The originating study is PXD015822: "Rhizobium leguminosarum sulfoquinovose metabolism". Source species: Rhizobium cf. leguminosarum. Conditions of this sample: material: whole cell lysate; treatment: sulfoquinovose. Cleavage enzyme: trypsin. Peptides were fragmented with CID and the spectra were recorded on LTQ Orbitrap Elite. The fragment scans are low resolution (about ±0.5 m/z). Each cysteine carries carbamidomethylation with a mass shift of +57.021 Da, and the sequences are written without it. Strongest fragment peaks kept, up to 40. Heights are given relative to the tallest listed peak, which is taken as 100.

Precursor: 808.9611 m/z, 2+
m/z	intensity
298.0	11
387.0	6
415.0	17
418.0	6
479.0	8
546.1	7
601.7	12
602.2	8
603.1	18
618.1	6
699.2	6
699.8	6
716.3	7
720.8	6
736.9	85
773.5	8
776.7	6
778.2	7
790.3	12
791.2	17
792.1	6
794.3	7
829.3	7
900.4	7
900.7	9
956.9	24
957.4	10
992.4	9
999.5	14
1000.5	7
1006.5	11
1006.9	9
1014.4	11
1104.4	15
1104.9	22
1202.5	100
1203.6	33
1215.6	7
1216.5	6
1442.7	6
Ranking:
1. TTLVPLYLLGQGWR	99%
Precursor mass error: -0.6 ppm; Explained intensity: 44%; Cleavages seen: 8 of 13; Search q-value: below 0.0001; Order not fixed by the main ion series: T1-V4, P5-L6, G12-W13
Assigned peaks: 418.0 y3+, 546.1 y4+, 603.1 y5+, 716.3 y6+, 829.3 y7+, 992.4 y8+, 1202.5 y10+, 601.7 y10++, 415.0 b4+, 1014.4 b9+, 1442.7 b13+, 699.2 y6-NH3+, 298.0 b3-H2O+, 387.0 a4+, 1203.6 y10+ 13C